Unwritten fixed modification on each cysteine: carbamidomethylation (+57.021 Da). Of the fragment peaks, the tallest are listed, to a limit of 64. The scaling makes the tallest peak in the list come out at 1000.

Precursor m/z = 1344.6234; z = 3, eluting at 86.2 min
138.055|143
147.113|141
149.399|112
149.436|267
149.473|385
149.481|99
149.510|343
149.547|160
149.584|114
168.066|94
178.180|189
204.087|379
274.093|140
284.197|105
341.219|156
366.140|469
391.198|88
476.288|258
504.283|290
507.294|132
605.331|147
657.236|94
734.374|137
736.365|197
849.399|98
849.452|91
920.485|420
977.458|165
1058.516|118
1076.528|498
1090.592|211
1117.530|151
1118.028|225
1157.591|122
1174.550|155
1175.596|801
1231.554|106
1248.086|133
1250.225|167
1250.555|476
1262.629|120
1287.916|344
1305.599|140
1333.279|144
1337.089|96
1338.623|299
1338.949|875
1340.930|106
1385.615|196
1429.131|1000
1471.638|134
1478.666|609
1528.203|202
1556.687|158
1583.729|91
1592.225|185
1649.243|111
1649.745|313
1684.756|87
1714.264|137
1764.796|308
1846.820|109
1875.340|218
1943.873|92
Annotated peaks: y1 +K at 147.11, y6 at 605.33, y12 at 1175.60, y13 +S at 1262.63, y32 2+ at 1592.23, b27 2+ at 1385.62, b28 2+ +S at 1429.13, b31 2+ +ASP at 1556.69, b34 2+ +DSL at 1714.26, y12-H2O at 1157.59, y23-H2O 2+ at 1117.53, y24-NH3 2+ at 1174.55, y25-NH3 2+ at 1248.09, y32-NH3 2+ at 1583.73, y39-NH3 2+ at 1943.87, p-H2O 3+ at 1338.62, p-NH3 3+ at 1338.95, y23-H2O 2+ isotope at 1118.03
Match: QSPHMNGPSSEPEAAFLSGMAKDLDDGSASPDSLQATASK (60%)

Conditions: Recorded for this sample: organism: Mus musculus; material: brain; treatment: hexosaminidase. Digestion: trypsin. Precursors were fragmented using HCD; instrument: Orbitrap Fusion Lumos.